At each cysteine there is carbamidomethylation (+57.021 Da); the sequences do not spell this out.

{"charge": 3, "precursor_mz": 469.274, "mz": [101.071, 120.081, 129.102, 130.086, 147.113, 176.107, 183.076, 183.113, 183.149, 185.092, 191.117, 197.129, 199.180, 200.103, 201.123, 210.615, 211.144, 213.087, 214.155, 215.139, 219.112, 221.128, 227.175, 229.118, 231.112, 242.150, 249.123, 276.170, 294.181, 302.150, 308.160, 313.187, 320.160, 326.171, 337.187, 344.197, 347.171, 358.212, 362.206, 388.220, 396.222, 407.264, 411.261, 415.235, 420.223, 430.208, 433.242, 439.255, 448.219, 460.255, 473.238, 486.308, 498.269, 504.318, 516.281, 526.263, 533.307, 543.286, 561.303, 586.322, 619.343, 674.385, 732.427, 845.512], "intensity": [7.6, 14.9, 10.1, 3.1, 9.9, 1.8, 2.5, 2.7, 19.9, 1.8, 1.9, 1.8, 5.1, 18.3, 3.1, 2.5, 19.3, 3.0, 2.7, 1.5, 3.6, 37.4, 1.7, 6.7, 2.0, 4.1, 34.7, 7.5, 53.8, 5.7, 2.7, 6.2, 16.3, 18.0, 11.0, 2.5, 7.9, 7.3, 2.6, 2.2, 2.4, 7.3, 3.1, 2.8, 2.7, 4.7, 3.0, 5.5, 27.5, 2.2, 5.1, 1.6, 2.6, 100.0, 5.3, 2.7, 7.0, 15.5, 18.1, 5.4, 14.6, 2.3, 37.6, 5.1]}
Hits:
#1 TFAQLILDPIFK	99%
Chemical formula: C69H108N14O17; Calculated mass: 1404.8017 Da; Share of listed intensity explained: 88%; Backbone bonds with an ion: 10 of 11; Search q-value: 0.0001; Source protein: Elongation factor 2b (eef2b, Q6P3J5); Taxon: Danio rerio; Measured neutral mass: 1404.800 Da
Explained peaks:
147.113: y1
294.181: y2
407.264: y3
504.318: y4
619.343: y5
732.427: y6
845.512: y7
249.123: b2
320.160: b3
448.219: b4
561.303: b5
674.385: b6
129.102: y1-H2O
130.086: y1-NH3
276.170: y2-H2O
486.308: y4-H2O
231.112: b2-H2O
302.150: b3-H2O
430.208: b4-H2O
221.128: a2
420.223: a4
533.307: a5
183.149: internal PI-CO
185.092: internal DP-CO
191.117: internal FA-CO
199.180: internal LI-CO
200.103: internal AQ
201.123: internal LD-CO
211.144: internal PI
213.087: internal DP
214.155: internal QL-CO
219.112: internal FA
227.175: internal LI
229.118: internal LD
242.150: internal QL
313.187: internal AQL
326.171: internal LDP
347.171: internal FAQ
358.212: internal PIF
439.255: internal ILDP
460.255: internal FAQL
473.238: internal DPIF
101.071: Q immonium
120.081: F immonium

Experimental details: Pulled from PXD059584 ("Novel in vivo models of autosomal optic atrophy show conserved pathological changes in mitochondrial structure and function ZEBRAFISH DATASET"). The sample is from Danio rerio. 25 larval heads lysed in LYSE buffer with beads and sonication; iST kit (PreOmics) digestion; C18 nano-LC (Ultimate 3000 RSLCnano) on Q Exactive, HCD; MaxQuant label-free quantification. Protein cleavage by trypsin. Spectra from Q Exactive. Fragment m/z values are singly charged equivalents where a charge could be assigned, and as recorded otherwise.